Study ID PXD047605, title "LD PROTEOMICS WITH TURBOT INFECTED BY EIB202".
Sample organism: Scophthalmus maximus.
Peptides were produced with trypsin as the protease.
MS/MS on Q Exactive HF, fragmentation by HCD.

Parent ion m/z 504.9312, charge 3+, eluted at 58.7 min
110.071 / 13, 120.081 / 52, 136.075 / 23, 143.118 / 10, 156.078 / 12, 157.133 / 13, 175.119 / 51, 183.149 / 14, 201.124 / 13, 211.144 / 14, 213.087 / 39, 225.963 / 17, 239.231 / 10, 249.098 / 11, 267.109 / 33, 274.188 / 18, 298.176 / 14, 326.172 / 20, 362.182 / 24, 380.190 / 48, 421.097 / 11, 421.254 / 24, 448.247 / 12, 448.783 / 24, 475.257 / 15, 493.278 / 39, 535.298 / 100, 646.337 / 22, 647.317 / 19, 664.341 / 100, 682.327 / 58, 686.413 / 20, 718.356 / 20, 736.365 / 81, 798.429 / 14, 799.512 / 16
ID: EHILQDLENFVR
Probability correct: 99%
Other candidates: nothing close
PTMs: none
Error: -1.0 ppm
Share of listed intensity explained: 64%
Measured neutral mass: 1511.772 Da
Stretches of unproven order: E1-H2, Q5-D6
Peaks accounted for: 110.071 = H immonium | 120.081 = F immonium | 175.119 = y1 | 249.098 = b2-H2O | 267.109 = b2 | 274.188 = y2 | 362.182 = b3-H2O | 380.190 = b3 | 421.254 = y3 | 493.278 = b4 | 535.298 = y4 | 646.337 = y5-H2O | 647.317 = y5-NH3 | 664.341 = y5 | 718.356 = b6-H2O | 736.365 = b6